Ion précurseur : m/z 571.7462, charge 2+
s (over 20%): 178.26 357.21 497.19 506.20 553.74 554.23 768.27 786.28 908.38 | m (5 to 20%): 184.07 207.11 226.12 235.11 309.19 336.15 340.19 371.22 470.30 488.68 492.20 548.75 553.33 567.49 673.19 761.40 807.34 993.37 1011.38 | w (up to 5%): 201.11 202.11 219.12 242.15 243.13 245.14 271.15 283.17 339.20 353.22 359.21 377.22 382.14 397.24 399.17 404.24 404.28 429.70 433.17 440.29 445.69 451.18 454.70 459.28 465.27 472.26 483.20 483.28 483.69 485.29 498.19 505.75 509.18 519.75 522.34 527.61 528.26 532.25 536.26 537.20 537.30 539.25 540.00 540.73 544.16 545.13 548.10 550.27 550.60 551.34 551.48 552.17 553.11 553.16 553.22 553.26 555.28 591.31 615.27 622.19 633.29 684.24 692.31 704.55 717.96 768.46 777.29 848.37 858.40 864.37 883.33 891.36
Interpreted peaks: 336.15 -> y3 | 235.11 -> b2 | 492.20 -> b4 | 807.34 -> b6 | 908.38 -> b7 | 1011.38 -> b8 | 891.36 -> b7-NH3 | 993.37 -> b8-H2O | 207.11 -> a2
Suggested sequence: FSQEEWTCL (very likely, 95%)
Formula: C51H71N11O17S
Mass error: +2.5 ppm
Cleavages seen: 5 of 8
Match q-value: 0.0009
Observed mass: 1141.478 Da
Order not shown by the fragments: F1-S2, Q3-E4, E5-W6

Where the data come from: The biological material was derived from Homo sapiens. Enzyme field: none; sample not digested. MS2 spectra: CID, acquired on Orbitrap Fusion Lumos.